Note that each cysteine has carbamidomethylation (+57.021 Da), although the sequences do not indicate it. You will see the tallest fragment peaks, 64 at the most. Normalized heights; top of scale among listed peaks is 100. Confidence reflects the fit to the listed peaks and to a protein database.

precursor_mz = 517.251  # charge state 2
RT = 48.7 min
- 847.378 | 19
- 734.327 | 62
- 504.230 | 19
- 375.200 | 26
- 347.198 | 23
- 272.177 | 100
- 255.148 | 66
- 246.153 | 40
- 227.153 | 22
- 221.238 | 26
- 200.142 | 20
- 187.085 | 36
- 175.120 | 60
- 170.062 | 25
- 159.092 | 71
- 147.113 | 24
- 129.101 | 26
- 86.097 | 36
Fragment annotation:
86.097 → immonium L/I
159.092 → immonium W
175.120 → y(1)
246.153 → y(2)
272.177 → a(2)
375.200 → y(3)
734.327 → y(6)
Peptide call: WITEEEAR (0.99)
Monoisotopic mass: 1032.4876 Da | Bond coverage: 4 of 7 | Species: Streptococcus pneumoniae | Precursor neutral mass: 1032.487 Da | Order not fixed by the main ion series: W1-I2, T3-E5

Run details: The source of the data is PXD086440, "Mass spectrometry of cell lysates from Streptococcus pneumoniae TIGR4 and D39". Species in the dataset: Streptococcus pneumoniae TIGR4 and Streptococcus pneumoniae D39. Digestion was done with trypsin. The spectra were recorded on Q Exactive HF.